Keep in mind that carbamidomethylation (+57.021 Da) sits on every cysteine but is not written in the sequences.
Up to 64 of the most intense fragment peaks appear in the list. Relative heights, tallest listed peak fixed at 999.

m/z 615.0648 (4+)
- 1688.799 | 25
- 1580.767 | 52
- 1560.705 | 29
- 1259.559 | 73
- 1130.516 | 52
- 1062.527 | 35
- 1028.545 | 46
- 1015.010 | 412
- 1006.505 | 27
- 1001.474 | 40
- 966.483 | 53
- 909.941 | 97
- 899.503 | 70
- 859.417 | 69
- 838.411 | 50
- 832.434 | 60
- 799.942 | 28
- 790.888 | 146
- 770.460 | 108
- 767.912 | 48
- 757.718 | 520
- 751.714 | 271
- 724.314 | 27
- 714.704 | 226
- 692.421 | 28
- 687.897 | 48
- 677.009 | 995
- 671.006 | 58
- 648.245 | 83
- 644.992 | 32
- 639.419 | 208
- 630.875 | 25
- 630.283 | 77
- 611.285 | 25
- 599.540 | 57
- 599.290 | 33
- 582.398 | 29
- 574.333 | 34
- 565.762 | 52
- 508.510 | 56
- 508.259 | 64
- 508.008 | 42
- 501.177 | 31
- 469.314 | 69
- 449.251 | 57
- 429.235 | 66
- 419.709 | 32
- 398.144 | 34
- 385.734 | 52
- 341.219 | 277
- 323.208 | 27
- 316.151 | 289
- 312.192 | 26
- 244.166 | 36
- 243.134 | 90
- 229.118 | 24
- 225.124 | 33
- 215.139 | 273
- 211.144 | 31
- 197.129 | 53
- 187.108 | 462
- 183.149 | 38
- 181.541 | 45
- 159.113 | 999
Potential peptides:
* SVELPLTHPEYYEEMGIKPPK, 0.99
PTMs: none
Precursor error: +0.1 ppm
Cleavages seen: 15 of 20
Protein: 26S proteasome regulatory subunit 4 (PSMC1, P62191)
Protein positions: 200-220
Species: Homo sapiens
Precursor neutral mass: 2456.230 Da
Peak identities:
159.113	a2
677.009	y17^3
757.718	y19^3
187.108	b2
1015.010	y17^2
316.151	b3
341.219	y3
215.139	internal LT
714.704	y18^3
639.419	y6
790.888	y13^2
770.460	y7
909.941	y15^2
243.134	internal EL
899.503	y8
859.417	y14^2
469.314	y4
429.235	b4
449.251	internal PLTH
197.129	internal LT-H2O
966.483	y16^2
385.734	y7^2
1580.767	y13
1028.545	y9
183.149	internal LP-CO
244.166	y2
225.124	internal EL-H2O
211.144	internal LP
582.398	y5
323.208	y3-H2O
1006.505	y17-NH3^2
312.192	internal PLT
229.118	internal VE

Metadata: The sample material stems from Homo sapiens. The protease used was trypsin. MS instrument: Orbitrap Eclipse.